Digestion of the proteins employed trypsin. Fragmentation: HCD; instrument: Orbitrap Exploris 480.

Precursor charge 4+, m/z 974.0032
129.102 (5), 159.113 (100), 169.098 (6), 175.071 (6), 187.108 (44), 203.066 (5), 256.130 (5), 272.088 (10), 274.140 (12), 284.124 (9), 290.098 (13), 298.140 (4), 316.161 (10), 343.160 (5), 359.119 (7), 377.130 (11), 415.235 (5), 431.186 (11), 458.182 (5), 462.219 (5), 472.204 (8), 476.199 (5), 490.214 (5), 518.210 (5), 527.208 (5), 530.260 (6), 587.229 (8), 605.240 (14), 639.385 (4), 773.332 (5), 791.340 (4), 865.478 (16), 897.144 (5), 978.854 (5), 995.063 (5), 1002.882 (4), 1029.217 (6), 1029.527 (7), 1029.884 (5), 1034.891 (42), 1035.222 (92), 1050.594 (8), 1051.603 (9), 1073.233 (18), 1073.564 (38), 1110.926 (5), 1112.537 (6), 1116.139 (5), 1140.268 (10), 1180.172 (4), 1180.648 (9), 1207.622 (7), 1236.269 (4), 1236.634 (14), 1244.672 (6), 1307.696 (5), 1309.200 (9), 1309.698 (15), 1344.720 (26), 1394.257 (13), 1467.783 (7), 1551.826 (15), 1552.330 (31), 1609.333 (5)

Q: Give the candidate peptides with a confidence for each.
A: SVSSDSLDPAFVAEEQEIAKQQLIQEGKPEHLLEK, 0.99

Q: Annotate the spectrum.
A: [(129.102, "y1-H2O"), (159.113, "a2"), (169.098, "b2-H2O"), (175.071, "int. SS"), (187.108, "b2"), (203.066, "int. SD"), (256.130, "b3-H2O"), (272.088, "int. SSD-H2O"), (274.140, "b3"), (284.124, "int. DPA"), (290.098, "int. SSD"), (343.160, "b4-H2O"), (377.130, "int. SSDS"), (415.235, "int. PAFV"), (458.182, "b5-H2O"), (476.199, "b5"), (639.385, "y5"), (773.332, "b8-H2O"), (791.340, "b8"), (865.478, "y7"), (978.854, "y25^3"), (995.063, "y17^2"), (1034.891, "y27^3"), (1035.222, "y27^3 iso1"), (1050.594, "y9"), (1051.603, "y18^2"), (1073.233, "y28^3"), (1073.564, "y28^3 iso1"), (1110.926, "y29^3"), (1116.139, "y19^2"), (1244.672, "y21^2"), (1307.696, "y11"), (1309.200, "y22^2"), (1309.698, "y22^2 iso1"), (1344.720, "y23^2"), (1394.257, "y24^2"), (1467.783, "y25^2"), (1551.826, "y27^2"), (1552.330, "y27^2 iso1"), (1609.333, "y28^2")]

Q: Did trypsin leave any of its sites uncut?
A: Missed sites: 1, after K20.